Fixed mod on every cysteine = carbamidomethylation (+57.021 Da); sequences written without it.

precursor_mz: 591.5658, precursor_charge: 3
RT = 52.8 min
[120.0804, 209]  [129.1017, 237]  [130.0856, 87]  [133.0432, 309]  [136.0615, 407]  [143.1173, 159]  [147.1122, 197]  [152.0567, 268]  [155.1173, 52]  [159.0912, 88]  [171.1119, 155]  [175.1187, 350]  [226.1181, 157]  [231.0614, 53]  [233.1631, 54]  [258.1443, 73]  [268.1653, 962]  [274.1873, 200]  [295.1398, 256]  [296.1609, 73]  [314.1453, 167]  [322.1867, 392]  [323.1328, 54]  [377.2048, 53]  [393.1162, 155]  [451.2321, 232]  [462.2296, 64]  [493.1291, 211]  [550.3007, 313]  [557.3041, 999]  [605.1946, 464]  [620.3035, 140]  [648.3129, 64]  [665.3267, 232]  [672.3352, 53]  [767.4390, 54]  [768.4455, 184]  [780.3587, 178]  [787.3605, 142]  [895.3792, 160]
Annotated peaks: 605.1946 (b5), 322.1867 (y2), 175.1187 (y1), 550.3007 (y4), 133.0432 (immonium C(cam)), 295.1398 (b3-H3PO4), 665.3267 (y5), 451.2321 (y3), 120.0804 (immonium F), 780.3587 (y6), 895.3792 (y7), 226.1181 (b2), 393.1162 (b3), 620.3035 (b6-H3PO4)
Sequences that fit: {"PQS(ph)PDLCDDDVEFR": "99%"}
Mods: phosphorylation on S3; Formula: C70H106N19O31PS; Calculated mass: 1771.6760 Da; Neutral mass: 1771.676 Da

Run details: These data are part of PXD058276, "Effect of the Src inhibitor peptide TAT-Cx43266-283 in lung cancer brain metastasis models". The sample was sourced from Mus musculus. Sample details: extract: phosphopeptides (titanium dioxide enrichment). The peptides come from proteins digested with trypsin. These spectra were measured on Q Exactive.